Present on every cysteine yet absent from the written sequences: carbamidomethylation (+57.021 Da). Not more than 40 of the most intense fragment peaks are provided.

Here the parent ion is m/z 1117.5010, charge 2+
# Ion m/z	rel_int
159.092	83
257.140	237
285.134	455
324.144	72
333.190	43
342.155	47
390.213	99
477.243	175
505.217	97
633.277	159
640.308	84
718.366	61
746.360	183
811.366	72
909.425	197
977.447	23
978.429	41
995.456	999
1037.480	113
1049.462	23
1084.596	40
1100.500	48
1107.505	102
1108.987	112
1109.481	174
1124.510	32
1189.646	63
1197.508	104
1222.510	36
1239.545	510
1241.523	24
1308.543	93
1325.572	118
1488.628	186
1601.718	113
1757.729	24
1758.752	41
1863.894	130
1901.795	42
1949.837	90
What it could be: {"HFGYQLYQSDPSGNYSGWK": "99%"}
Formula: C103H136N26O31
Calculated monoisotopic mass: 2232.9865 Da
Share of listed intensity explained: 91%
Protein match: Proteasome subunit alpha type-4 (NEMVEDRAFT_v1g148426, A7T700)
Organism: Nematostella vectensis
Order not fixed by the main ion series: H1-F2, P11-S12, G13-N14, W18-K19
What each peak is:
333.190	y2+
390.213	y3+
477.243	y4+
640.308	y5+
811.366	y7+
995.456	y9+
1197.508	y11+
1325.572	y12+
1488.628	y13+
1601.718	y14+
1949.837	y17+
285.134	b2+
342.155	b3+
505.217	b4+
633.277	b5+
746.360	b6+
909.425	b7+
1037.480	b8+
1124.510	b9+
1239.545	b10+
1757.729	b15+
1901.795	b17+
977.447	y9-H2O+
978.429	y9-NH3+
1308.543	y12-NH3+
324.144	b3-H2O+
1222.510	b10-NH3+
257.140	a2+
718.366	a6+
1108.987	prec-NH3++
159.092	imm(W)
1109.481	prec-NH3++ isotope

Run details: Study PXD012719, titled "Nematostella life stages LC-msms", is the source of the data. The specimen is from Nematostella vectensis. Proteolytic enzyme: trypsin. Measured on Q Exactive. The peak lists were processed by MaxQuant, which moves fragments of known charge to their 1+ m/z.